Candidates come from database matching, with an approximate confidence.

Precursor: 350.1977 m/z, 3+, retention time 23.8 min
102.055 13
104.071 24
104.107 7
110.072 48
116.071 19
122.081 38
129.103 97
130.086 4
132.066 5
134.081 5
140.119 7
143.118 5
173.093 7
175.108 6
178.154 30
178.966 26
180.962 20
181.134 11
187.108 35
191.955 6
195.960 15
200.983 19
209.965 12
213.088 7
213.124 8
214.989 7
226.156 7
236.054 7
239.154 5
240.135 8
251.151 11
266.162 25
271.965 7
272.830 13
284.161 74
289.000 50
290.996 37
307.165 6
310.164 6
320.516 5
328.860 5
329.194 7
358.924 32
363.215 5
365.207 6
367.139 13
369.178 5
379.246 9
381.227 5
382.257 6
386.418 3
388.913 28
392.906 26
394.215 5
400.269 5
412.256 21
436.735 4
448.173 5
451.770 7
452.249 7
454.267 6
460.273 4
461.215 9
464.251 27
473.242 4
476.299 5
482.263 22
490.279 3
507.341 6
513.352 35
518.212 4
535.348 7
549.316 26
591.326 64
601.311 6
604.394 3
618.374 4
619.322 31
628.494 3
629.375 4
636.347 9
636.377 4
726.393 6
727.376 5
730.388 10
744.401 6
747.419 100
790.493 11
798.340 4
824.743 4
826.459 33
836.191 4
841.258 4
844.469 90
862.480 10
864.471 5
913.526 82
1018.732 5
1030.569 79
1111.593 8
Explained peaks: [(187.108, "y2 +PA"), (284.161, "y3 +P"), (412.256, "y4 +K"), (549.316, "y5 +H"), (790.493, "y7 +KL"), (460.273, "y8++ +E"), (862.480, "b7"), (369.178, "b3-H2O"), (482.263, "b4-H2O"), (619.322, "b5-H2O"), (310.164, "b5-H2O++"), (747.419, "b6-H2O"), (844.469, "b7-H2O"), (102.055, "a1"), (363.215, "HKP internal"), (379.246, "KLH internal"), (476.299, "LHKP internal"), (507.341, "KLHK internal"), (110.072, "imm(H)")]
Match: EEKLHKPPA (prob. 99%)
Mods: none
Chemical formula: C47H77N13O14
Theoretical neutral mass: 1047.5713 Da
Error: -0.0 ppm
Cleavages seen: 6 of 8
From protein: Monocarboxylate transporter 4 (SLC16A3, O15427)
Location: 426-434
Taxon: Homo sapiens
Residues whose order the peaks leave open: K3-L4, P8-A9

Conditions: Sample source (organism): Homo sapiens. Immunopeptidomics of HLA class I peptides from HCT116 colon cancer cells treated with the PRMT5 inhibitor T1-44 or DMSO vehicle. The aim is to find retained-intron-derived peptides presented on MHC class I after PRMT5 inhibition. The sample: strain: HCT116; material: colon cancer cells. Keep in mind that nobody digested this sample with a protease before measuring it. Instrument for these spectra: Orbitrap Fusion Lumos.